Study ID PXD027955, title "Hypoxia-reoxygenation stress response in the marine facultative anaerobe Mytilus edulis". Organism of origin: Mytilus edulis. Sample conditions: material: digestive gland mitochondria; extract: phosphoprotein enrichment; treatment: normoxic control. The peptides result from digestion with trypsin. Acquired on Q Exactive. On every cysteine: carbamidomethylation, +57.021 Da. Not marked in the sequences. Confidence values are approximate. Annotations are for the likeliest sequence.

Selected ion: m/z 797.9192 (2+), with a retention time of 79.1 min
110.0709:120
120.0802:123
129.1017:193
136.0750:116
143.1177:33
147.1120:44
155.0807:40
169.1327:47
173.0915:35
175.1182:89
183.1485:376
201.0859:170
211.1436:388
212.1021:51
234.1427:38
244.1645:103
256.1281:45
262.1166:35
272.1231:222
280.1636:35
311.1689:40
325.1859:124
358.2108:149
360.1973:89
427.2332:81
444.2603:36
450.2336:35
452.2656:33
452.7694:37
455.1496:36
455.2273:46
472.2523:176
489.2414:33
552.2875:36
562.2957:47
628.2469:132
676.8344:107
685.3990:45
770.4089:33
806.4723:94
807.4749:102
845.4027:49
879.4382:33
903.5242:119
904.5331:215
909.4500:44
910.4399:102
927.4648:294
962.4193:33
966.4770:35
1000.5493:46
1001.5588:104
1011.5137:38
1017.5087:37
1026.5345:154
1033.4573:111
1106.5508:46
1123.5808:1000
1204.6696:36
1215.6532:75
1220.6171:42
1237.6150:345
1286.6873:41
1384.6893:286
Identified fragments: {"y1": 175.1182, "y3": 360.1973, "y4": 489.2414, "y8": 927.4648, "y9": 1026.5345, "y10": 1123.5808, "y10 2+": 562.2957, "y11": 1237.6150, "y12": 1384.6893, "b2": 211.1436, "b3": 358.2108, "b4": 472.2523, "y8-H2O": 909.4500, "y8-NH3": 910.4399, "y10-NH3": 1106.5508, "b4-NH3": 455.2273, "b5-NH3": 552.2875, "a2": 183.1485, "a4": 444.2603, "NP internal": 212.1021, "FN internal": 262.1166, "NPV internal": 311.1689, "PVQ internal": 325.1859, "Imm-F": 120.0802}
Proposed sequence: PLFNPVQPNVEQGR (prob. 99%)
Formula: C71H111N21O21 | Calculated monoisotopic mass: 1593.8263 Da | Matched intensity: 58% | Bond coverage: 8 of 13 | From protein: MYOF (MEDL_10205, A0A8S3QE80) | Residues: 1676-1689 | Organism: Mytilus edulis